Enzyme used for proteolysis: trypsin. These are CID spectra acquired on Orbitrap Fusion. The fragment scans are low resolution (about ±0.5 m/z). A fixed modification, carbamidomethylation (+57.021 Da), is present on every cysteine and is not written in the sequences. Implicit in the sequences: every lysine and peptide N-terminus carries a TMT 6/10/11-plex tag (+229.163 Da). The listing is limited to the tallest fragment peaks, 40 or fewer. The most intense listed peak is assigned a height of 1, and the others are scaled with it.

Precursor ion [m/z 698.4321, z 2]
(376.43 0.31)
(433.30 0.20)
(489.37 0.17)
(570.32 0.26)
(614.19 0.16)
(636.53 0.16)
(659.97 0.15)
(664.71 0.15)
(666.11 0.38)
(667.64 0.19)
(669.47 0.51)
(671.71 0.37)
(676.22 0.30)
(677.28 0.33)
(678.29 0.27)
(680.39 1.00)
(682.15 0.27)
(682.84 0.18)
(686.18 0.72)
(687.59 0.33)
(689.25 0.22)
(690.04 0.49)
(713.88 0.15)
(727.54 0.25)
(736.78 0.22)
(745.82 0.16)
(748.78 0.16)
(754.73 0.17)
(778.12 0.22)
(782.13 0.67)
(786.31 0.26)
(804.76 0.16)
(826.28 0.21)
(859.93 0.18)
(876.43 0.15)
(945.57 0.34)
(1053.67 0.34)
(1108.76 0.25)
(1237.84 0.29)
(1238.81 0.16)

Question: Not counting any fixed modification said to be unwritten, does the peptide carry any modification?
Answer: No, there is none to report.

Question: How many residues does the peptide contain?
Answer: Peptide length = 9 residues.

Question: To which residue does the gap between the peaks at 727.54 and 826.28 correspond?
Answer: A gap of 98.74 fits valine (V), residue mass 99.07.

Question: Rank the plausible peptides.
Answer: LNLVIYYLR, probability 0.99

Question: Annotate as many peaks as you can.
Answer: 614.19 y4 | 727.54 y5 | 826.28 y6 | 1053.67 y8 | 570.32 b3 | 669.47 b4 | 945.57 b6 | 1108.76 b7 | 433.30 y3-H2O | 689.25 parent-H2O 2+

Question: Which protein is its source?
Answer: Intraflagellar transport protein 56 (IFT56, A0AVF1), residues 289 to 297.

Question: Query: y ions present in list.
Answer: y4, y5, y6 and y8.